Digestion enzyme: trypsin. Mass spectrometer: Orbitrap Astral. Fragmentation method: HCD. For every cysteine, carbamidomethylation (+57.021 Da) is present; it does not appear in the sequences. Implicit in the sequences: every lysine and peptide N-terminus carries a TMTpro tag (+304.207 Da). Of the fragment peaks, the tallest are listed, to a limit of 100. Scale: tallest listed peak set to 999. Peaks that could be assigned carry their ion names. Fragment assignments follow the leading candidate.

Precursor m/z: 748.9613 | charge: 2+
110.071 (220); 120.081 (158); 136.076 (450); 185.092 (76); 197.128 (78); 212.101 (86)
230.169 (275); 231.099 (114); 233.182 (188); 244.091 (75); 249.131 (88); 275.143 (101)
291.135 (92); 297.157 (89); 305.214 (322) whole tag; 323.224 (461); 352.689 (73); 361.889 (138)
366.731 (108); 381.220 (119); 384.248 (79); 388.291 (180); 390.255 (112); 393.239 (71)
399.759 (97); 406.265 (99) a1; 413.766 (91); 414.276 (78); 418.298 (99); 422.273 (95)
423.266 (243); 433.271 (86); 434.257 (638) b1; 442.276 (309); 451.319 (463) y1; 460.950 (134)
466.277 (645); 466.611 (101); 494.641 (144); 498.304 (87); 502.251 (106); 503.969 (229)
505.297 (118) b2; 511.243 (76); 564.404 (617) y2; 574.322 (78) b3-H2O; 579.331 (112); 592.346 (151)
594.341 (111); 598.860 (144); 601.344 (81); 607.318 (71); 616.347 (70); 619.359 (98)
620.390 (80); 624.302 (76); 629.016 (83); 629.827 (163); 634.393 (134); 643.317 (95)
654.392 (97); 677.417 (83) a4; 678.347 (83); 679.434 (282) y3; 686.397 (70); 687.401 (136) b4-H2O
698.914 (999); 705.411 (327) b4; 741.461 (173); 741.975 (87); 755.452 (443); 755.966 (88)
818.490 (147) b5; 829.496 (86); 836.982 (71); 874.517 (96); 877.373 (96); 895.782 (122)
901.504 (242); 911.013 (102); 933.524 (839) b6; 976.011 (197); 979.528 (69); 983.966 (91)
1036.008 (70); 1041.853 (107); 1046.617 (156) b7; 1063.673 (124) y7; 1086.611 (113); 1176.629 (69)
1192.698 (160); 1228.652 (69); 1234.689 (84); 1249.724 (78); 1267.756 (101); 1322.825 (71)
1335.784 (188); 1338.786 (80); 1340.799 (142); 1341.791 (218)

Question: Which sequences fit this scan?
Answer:
1) EASLLDLK: 99%

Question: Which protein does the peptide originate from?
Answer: ELKS/Rab6-interacting/CAST family member 1 (ERC1, Q8IUD2), residues 672 to 679.

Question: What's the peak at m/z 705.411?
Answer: That's b4 at m/z 705.411, in other words the first 4 residues (EASL), charge 1+.